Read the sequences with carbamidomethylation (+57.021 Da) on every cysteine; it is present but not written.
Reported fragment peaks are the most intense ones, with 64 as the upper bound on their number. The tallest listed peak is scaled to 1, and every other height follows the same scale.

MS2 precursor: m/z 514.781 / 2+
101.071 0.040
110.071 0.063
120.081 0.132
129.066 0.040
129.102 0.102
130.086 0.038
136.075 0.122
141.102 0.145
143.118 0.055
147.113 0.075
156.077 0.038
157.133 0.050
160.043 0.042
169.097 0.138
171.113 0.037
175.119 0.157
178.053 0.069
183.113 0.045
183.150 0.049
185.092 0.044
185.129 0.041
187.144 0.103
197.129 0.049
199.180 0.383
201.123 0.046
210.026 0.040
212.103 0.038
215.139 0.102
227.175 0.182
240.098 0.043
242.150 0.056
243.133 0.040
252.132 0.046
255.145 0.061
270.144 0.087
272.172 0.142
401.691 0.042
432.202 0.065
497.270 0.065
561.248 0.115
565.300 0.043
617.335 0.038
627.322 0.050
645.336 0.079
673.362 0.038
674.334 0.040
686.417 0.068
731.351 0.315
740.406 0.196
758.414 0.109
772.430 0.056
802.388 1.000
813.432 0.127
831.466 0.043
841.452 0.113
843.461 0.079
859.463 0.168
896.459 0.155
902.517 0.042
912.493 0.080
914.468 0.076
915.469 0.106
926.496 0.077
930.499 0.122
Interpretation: LLAGIECPR [0.99]
Monoisotopic mass: 1027.5485 Da | Matched intensity: 47% | Bonds covered: 8 of 8 | Protein: Staphylococcal nuclease domain-containing protein 1 (Snd1, Q78PY7) | Taxon: Mus musculus | Neutral mass: 1027.547 Da | Termini: one end was not made by the enzyme | Order not shown by the fragments: none
Fragment matches: 101.071 -> AG-CO internal, 129.066 -> AG internal, 143.118 -> GI-CO internal, 157.133 -> LA-CO internal, 171.113 -> GI internal, 175.119 -> y1+, 185.129 -> LA internal, 199.180 -> a2+, 215.139 -> IE-CO internal, 227.175 -> b2+, 242.150 -> LAG internal, 243.133 -> IE internal, 255.145 -> y2-NH3+, 272.172 -> y2+, 432.202 -> y3+, 561.248 -> y4+, 674.334 -> y5+, 731.351 -> y6+, 802.388 -> y7+, 915.469 -> y8+

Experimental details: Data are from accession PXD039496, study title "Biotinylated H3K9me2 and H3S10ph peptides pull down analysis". organism=Mus musculus. Sample conditions: strain: EGFP-SSC cell line; material: spermatogonial stem cell lysate; treatment: H3K9me2 peptide bait; time: 48 h differentiation co-culture; extract: biotin-streptavidin peptide pull-down, on-bead digest. Cleaved with trypsin. The instrument used was Orbitrap Fusion Lumos. Note that fragments of known charge are reported as if singly charged.